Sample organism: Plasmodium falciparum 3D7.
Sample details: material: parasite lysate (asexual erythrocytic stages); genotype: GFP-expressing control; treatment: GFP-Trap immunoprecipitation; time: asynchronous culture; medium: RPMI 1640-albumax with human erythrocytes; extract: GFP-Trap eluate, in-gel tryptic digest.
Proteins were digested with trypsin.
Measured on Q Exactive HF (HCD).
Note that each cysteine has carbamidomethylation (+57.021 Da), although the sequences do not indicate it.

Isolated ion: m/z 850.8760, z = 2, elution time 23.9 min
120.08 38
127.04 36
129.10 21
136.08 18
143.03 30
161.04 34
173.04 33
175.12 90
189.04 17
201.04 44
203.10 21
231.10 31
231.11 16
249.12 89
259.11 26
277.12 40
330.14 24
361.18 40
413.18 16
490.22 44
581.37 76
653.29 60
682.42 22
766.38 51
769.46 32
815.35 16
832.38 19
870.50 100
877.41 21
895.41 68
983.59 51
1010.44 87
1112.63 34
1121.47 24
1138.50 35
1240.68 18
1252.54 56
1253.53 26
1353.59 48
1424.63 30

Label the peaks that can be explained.
  175.12 y1 +R
  361.18 y3 +AD
  490.22 y4 +E
  653.29 y5 +Y
  766.38 y6 +L
  895.41 y7 +E
  1010.44 y8 +D
  1138.50 y9 +Q
  1252.54 y10 +N
  1353.59 y11 +T
  1424.63 y12 +A
  277.12 b2 +EF
  877.41 y7-18
  1121.47 y9-17
  259.11 b2-18
  330.14 b3-18
  249.12 a2
  120.08 imm. F
  136.08 imm. Y

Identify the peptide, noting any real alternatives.
  EFATNQDELYEADR [very high]

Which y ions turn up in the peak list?
y1, y3, y4, y5, y6, y7, y8, y9, y10, y11 and y12.

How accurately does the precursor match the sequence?
Error +2.9 ppm vs. calculated m/z 850.8736.

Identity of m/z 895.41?
Ion: y7. m/z: 895.41. Corresponds to the last 7 residues (ELYEADR), charge 1+.

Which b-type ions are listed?
b2.